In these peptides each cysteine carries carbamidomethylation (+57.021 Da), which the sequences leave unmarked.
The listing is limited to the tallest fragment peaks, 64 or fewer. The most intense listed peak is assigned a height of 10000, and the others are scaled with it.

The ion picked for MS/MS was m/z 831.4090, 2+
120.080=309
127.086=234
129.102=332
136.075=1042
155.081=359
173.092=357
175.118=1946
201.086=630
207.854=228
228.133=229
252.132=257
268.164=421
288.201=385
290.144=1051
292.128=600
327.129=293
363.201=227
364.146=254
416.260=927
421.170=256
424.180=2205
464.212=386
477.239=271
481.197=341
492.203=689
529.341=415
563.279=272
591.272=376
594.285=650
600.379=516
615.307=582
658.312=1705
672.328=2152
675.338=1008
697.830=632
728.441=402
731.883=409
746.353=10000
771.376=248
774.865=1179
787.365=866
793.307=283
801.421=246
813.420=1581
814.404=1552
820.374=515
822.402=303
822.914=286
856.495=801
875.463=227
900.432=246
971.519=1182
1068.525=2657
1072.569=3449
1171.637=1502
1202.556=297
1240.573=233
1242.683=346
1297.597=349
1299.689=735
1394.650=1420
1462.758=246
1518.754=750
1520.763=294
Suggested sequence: LGPPGGDPAIDGPLDDR, 99%
Mods: none | Formula: C71H112N20O26 | Precursor mass error: -1.3 ppm | Bonds covered: 12 of 16 | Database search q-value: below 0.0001 | Stretches of unproven order: G6-D7, P8-A9, P13-D15
Peak identities: 127.086 int. GP-CO, 155.081 int. GP, 175.118 y1, 252.132 int. GPP, 268.164 b3, 290.144 y2, 327.129 int. PGGD, 424.180 int. PPGGD, 477.239 y9-H2O^2, 594.285 b7, 615.307 y5, 672.328 y6, 697.830 y14^2, 746.353 y15^2, 774.865 y16^2, 822.402 parent-H2O^2, 875.463 b10, 900.432 y8, 1068.525 y10, 1240.573 y12, 1297.597 y13, 1394.650 y14
Probable second peptide in the scan: AEYGAVTDQQALGALR (2+), giving 201.086 b2, 288.201 y2, 364.146 b3, 416.260 y4, 421.170 b4, 492.203 b5, 529.341 y5, 591.272 b6, 600.379 y6, 728.441 y7, 856.495 y8, 971.519 y9, 1072.569 y10, 1171.637 y11, 1242.683 y12, 1299.689 y13, 1462.758 y14

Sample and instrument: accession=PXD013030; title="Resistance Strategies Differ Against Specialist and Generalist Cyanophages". The sample: organism: Synechococcus; treatment: cyanophage infection. Digestion protease: trypsin. The fragmentation method was HCD, and the measurements were made on Q Exactive.